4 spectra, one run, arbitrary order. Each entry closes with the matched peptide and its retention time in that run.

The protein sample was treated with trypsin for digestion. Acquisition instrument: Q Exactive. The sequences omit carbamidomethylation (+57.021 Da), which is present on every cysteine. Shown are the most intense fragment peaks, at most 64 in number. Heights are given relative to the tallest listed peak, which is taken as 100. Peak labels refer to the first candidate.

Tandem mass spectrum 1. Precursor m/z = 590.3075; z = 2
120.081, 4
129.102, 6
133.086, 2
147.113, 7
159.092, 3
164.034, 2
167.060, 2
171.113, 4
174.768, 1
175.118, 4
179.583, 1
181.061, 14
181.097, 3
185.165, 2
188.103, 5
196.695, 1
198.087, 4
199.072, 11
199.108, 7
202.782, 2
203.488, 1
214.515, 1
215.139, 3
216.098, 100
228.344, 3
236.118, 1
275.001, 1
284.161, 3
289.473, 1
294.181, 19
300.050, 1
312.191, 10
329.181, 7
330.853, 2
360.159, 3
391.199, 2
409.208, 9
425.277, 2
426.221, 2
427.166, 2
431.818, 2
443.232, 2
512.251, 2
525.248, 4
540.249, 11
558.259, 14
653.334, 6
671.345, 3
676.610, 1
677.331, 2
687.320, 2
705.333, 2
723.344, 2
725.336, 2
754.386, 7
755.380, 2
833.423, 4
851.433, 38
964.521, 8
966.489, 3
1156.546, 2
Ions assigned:
| m/z | ion |
|---|---|
| 147.113 | y1+ +K |
| 294.181 | y2+ +F |
| 409.208 | y3+ +D |
| 540.249 | y4+ +M |
| 653.334 | y5+ +I |
| 754.386 | y6+ +T |
| 851.433 | y7+ +P |
| 426.221 | y7++ |
| 964.521 | y8+ +L |
| 216.098 | b2+ +SQ |
| 329.181 | b3+ +L |
| 129.102 | y1-H2O+ |
| 391.199 | y3-H2O+ |
| 833.423 | y7-H2O+ |
| 198.087 | b2-H2O+ |
| 199.072 | b2-NH3+ |
| 188.103 | a2+ |
| 171.113 | int PT-CO |
| 181.097 | int PT-H2O |
| 199.108 | int PT |
| 215.139 | int TI |
| 312.191 | int LPT |
| 360.159 | int IMD |
| 425.277 | int LPTI |
| 443.232 | int PTIM |
| 558.259 | int PTIMD |
| 705.333 | int PTIMDF |
| 120.081 | imm F |
Shortlist:
1. SQLPTIMDFK (99%)
tR = 35.9 min

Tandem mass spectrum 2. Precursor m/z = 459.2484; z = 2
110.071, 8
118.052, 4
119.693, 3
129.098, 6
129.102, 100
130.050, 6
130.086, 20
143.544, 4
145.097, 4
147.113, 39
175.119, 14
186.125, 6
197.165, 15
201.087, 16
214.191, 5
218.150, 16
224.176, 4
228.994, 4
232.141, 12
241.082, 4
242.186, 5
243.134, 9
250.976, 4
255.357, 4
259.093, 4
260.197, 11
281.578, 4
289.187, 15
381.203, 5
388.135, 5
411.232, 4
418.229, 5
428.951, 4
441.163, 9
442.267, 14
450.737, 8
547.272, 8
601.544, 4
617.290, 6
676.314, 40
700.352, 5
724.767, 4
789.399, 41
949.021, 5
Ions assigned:
| m/z | ion |
|---|---|
| 147.113 | y1+ +K |
| 218.150 | y2+ +A |
| 289.187 | y3+ +A |
| 418.229 | y4+ +E |
| 547.272 | y5+ +E |
| 676.314 | y6+ +E |
| 789.399 | y7+ +I |
| 242.186 | b2+ +KI |
| 700.352 | b6+ |
| 129.102 | y1-H2O+ |
| 130.086 | y1-NH3+ |
| 224.176 | b2-H2O+ |
| 214.191 | a2+ |
| 450.737 | parent-NH3++ |
| 201.087 | int EA |
| 241.082 | int EE-H2O |
| 243.134 | int IE |
| 259.093 | int EE |
| 388.135 | int EEE |
Shortlist:
1. KIEEEAAK (99%)
tR = 1.7 min

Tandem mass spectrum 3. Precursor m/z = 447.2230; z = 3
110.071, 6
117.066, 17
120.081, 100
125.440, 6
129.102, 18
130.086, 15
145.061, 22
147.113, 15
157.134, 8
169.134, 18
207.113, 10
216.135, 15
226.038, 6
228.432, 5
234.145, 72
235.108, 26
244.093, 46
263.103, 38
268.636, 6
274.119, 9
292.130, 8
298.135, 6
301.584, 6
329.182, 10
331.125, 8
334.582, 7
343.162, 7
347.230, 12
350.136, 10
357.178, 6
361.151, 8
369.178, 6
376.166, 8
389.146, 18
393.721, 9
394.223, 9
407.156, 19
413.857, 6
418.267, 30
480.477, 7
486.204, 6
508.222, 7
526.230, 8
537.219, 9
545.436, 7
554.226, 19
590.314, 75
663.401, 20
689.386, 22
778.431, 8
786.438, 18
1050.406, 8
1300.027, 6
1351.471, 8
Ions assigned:
| m/z | ion |
|---|---|
| 147.113 | y1+ +K |
| 234.145 | y2+ +S |
| 347.230 | y3+ +I |
| 418.267 | y4+ +A |
| 590.314 | y6+ +GD |
| 689.386 | y7+ +V |
| 786.438 | y8+ +P |
| 393.721 | y8++ |
| 145.061 | b2+ +GS |
| 292.130 | b3+ +F |
| 407.156 | b4+ +D |
| 554.226 | b5+ +F |
| 129.102 | y1-H2O+ |
| 130.086 | y1-NH3+ |
| 216.135 | y2-H2O+ |
| 274.119 | b3-H2O+ |
| 389.146 | b4-H2O+ |
| 117.066 | a2+ |
| 526.230 | a5+ |
| 207.113 | int SF-CO |
| 235.108 | int SF |
| 244.093 | int GDA |
| 263.103 | int FD |
| 343.162 | int VGDA |
| 350.136 | int SFD |
| 357.178 | int GDAI |
| 369.178 | int PVGD |
| 120.081 | imm F |
| 394.223 | y8++ 13C |
Shortlist:
1. GSFDFPVGDAISK (99%)
tR = 34.4 min

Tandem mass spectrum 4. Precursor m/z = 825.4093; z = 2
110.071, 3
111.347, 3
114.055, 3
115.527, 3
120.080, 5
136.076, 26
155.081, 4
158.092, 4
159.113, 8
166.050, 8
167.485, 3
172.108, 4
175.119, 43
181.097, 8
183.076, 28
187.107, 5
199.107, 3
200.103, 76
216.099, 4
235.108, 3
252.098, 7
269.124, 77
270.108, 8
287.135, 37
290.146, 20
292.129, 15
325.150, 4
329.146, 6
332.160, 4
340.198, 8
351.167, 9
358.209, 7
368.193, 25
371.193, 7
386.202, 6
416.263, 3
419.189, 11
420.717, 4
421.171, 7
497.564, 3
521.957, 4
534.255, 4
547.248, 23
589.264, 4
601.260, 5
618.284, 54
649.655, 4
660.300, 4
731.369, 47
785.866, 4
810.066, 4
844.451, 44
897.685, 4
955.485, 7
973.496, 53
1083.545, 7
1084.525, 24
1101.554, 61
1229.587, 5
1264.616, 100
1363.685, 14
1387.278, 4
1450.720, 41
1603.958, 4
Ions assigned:
| m/z | ion |
|---|---|
| 175.119 | y1+ +R |
| 290.146 | y2+ +D |
| 419.189 | y3+ +E |
| 547.248 | y4+ +Q |
| 618.284 | y5+ +A |
| 731.369 | y6+ +L |
| 844.451 | y7+ +L |
| 973.496 | y8+ +E |
| 1101.554 | y9+ +Q |
| 1264.616 | y10+ +Y |
| 1363.685 | y11+ +V |
| 1450.720 | y12+ +S |
| 200.103 | b2+ +AQ |
| 287.135 | b3+ +S |
| 386.202 | b4+ +V |
| 158.092 | y1-NH3+ |
| 601.260 | y5-NH3+ |
| 955.485 | y8-H2O+ |
| 1083.545 | y9-H2O+ |
| 1084.525 | y9-NH3+ |
| 183.076 | b2-NH3+ |
| 269.124 | b3-H2O+ |
| 270.108 | b3-NH3+ |
| 368.193 | b4-H2O+ |
| 660.300 | b6-NH3+ |
| 172.108 | a2+ |
| 358.209 | a4+ |
| 159.113 | int SV-CO |
| 187.107 | int SV |
| 216.099 | int QS |
| 292.129 | int YQ |
| 329.146 | int AQE |
| 371.193 | int QEL |
| 421.171 | int YQE |
| 534.255 | int YQEL |
| 136.076 | imm Y |
Shortlist:
1. AQSVYQELLAQEDR (99%)
tR = 32.8 min